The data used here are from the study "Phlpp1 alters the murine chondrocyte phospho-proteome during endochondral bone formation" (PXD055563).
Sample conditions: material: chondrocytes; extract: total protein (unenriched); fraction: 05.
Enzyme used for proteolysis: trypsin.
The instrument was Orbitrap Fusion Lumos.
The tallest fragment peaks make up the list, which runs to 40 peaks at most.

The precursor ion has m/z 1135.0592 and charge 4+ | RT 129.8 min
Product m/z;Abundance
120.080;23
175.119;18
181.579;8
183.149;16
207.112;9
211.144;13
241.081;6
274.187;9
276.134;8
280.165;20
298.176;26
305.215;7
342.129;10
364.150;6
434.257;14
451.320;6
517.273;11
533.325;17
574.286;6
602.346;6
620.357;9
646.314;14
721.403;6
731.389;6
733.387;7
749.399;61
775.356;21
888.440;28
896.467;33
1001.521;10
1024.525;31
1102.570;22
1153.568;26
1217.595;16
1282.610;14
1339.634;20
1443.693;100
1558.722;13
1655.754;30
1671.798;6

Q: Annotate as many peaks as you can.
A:
120.080: immonium F
175.119: y1
183.149: int. LP-CO
211.144: int. LP
274.187: y2
276.134: int. FQ
280.165: int. PLS-H2O
298.176: int. PLS
305.215: cleaved tag
342.129: int. DPE
364.150: int. SEF
434.257: b1
517.273: y4
533.325: b2
574.286: int. PISFE
602.346: b3-H2O
620.357: b3
646.314: y5
721.403: a4
731.389: b4-H2O
749.399: b4
775.356: y6
888.440: y7
896.467: b5
1001.521: y8
1024.525: b6
1102.570: y9
1153.568: b7
1217.595: y10
1282.610: b8
1339.634: b9
1443.693: y12
1558.722: y13
1655.754: b12
1671.798: y14

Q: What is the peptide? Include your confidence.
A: (+304.21)-EVSEFQEEGMNAINLPLSPISFELDPEDTLLEENEVR
Probability correct: 0.99

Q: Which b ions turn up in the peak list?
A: b1, b2, b3, b4, b5, b6, b7, b8, b9 and b12.

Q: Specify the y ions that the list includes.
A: y1, y2, y4, y5, y6, y7, y8, y9, y10, y12, y13 and y14.

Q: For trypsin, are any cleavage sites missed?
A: No.